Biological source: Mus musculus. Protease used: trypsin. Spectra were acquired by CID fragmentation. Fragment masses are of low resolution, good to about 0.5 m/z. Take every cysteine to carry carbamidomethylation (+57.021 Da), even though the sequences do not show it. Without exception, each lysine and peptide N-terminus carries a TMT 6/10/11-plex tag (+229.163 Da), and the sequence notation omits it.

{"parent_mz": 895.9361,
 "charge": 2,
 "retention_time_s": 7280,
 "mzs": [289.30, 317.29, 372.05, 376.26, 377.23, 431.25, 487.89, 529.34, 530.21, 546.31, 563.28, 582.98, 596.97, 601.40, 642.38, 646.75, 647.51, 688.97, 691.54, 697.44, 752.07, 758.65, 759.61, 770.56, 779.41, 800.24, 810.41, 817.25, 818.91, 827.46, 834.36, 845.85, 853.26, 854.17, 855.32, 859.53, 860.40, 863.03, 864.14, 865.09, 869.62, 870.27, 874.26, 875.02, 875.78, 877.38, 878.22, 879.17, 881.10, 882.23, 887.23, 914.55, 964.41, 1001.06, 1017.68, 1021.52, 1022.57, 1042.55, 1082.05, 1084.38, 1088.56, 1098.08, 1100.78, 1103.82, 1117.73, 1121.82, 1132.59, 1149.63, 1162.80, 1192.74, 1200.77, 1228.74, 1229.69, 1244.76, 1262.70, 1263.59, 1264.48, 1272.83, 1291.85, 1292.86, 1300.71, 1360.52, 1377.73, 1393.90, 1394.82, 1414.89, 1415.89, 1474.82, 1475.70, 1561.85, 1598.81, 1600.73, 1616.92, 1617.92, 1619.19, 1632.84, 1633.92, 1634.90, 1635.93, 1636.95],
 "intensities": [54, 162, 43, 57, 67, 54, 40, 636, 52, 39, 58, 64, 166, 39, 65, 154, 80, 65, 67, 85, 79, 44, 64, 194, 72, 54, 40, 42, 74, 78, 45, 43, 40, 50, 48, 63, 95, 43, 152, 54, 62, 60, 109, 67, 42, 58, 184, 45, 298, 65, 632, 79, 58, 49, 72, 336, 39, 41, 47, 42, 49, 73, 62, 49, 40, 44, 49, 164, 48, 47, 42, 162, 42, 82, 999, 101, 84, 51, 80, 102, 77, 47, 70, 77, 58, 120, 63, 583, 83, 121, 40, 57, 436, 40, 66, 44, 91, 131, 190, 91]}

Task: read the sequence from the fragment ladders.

Precursor: m/z 895.9361; charge: 2+; neutral mass: 1789.858 Da.

Here is the y series, read from the C-terminus and starting from water plus a proton (19.018):
y 377.23: +358.21 = an unread stretch
y 563.28: +186.05 = W
y 691.54: +128.26 = Q
y 1021.52: +329.98 = an unread stretch
y 1149.63: +128.11 = Q
y 1262.70: +113.07 = L/I
y 1377.73: +115.03 = D
y 1474.82: +97.09 = P
Interval from the last y ion to the full peptide (MH+): 316.04 = S with the terminal +229.16

b ions read from the N-terminal end; the starting point is a proton (1.007):
b1 317.29: +316.28 = S with the terminal +229.16
b3 529.34: +212.05 = maybe D + P, or L/I + V; order not shown
b4 642.38: +113.04 = L/I
b5 770.56: +128.18 = Q
b6 827.46: +56.90 = G
b7 914.55: +87.09 = S
b8 1100.78: +186.23 = W
b9 1228.74: +127.96 = Q
b10 1414.89: +186.15 = W
b12 1616.92: +202.03 = maybe A + M, or D + S, or T + T; order not shown
Step from the last b ion to MH+ less water: 155.93 = R

Reading, N- to C-terminus: SPDLQGSWQW[202.03 Da]R (unresolved stretches are given as masses). Any L could be I.

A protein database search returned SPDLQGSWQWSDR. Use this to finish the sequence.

202.03 Da is SD, whose residues add up to 202.059.
Calculated mass 1789.859 Da; observed 1789.858 Da.

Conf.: 0.99
Interpreted peaks:
  377.23 y3
  563.28 y4
  691.54 y5
  1021.52 y8
  1149.63 y9
  1262.70 y10
  1377.73 y11
  1474.82 y12
  317.29 b1
  529.34 b3
  642.38 b4
  770.56 b5
  827.46 b6
  914.55 b7
  1100.78 b8
  1228.74 b9
  1414.89 b10
  1616.92 b12
  546.31 y4-17
  859.53 y6-18
  860.40 y6-17
  1132.59 y9-17
  1244.76 y10-18
  1598.81 b12-18
  289.30 a1
  1200.77 a9
  887.23 p-18^2+
  530.21 b3 M+1
  1022.57 y8 M+1
  1229.69 b9 M+1
  1263.59 y10 M+1
  1415.89 b10 M+1
  1475.70 y12 M+1
  1617.92 b12 M+1